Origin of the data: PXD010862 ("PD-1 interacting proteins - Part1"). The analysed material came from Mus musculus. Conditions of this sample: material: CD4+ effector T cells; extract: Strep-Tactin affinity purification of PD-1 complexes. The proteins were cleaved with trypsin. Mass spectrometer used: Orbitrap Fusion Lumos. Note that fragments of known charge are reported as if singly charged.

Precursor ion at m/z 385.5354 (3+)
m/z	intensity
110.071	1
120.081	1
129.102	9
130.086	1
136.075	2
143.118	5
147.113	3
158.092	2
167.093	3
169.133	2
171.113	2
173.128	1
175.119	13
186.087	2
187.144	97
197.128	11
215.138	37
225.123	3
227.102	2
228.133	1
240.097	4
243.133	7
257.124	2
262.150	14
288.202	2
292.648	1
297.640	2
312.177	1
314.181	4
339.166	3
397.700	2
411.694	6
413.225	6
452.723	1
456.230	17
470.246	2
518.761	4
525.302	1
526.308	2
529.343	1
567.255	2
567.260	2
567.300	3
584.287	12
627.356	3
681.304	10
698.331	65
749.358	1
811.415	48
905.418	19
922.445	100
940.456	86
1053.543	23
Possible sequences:
1) TLELNQH[Carbamidomethyl]SR (confidence 90%)
Formula: C47H79N17O17 | Explained intensity: 85% | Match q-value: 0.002 | Species: Mus musculus | Neutral mass: 1153.584 Da | Order not shown by the fragments: none
Annotated peaks: 922.445 is y7-H2O+, 187.144 is a2+, 940.456 is y7+, 698.331 is y5+, 811.415 is y6+, 215.138 is b2+, 1053.543 is y8+, 456.230 is y3+, 262.150 is y2+, 175.119 is y1+, 584.287 is y4+, 197.128 is b2-H2O+, 681.304 is y5-NH3+, 243.133 is internal LE, 518.761 is y8-NH3++, 225.123 is internal LE-H2O, 567.260 is y4-NH3+, 158.092 is y1-NH3+, 397.700 is y6-NH3++, 228.133 is internal LN, 110.071 is imm. H, 292.648 is y4++